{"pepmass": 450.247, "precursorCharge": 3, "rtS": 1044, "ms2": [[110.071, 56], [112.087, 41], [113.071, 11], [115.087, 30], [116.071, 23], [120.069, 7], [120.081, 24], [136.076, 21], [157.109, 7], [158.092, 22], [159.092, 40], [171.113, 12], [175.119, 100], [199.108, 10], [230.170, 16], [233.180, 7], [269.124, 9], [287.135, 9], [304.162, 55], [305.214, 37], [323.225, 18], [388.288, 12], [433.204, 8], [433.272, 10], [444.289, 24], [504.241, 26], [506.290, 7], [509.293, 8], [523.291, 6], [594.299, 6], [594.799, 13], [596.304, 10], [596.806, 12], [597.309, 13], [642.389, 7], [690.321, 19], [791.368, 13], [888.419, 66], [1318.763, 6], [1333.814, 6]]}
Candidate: (tmtpro)-RPTWAEER, secure
Mods: a TMTpro tag on the N-terminus; Formula: C53[13C]7H94N16[15N]2O17; Calculated monoisotopic mass: 1347.7220 Da; Matched intensity: 58%; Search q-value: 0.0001; Protein's organism: Homo sapiens; Order not shown by the fragments: none
Ions assigned:
y1	175.119
y7	888.419
y2	304.162
immonium R-NH3	112.087
immonium W	159.092
cleaved tag	305.214
y4	504.241
y1-NH3	158.092
y5	690.321
y6	791.368
PT-CO internal	171.113
PT internal	199.108
y2-NH3	287.135
y3	433.204
b3-NH3	642.389
y1-H2O	157.109
b6^2	523.291

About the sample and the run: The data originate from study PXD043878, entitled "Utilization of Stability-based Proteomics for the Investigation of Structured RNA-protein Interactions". The biological source of the sample is Homo sapiens. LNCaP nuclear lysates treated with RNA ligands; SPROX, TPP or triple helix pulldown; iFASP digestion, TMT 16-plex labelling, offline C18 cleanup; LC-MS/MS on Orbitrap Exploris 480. The sample: strain: LNCaP; material: nuclear lysate. Proteins were digested with trypsin. Instrument: Orbitrap Exploris 480; fragmentation: HCD.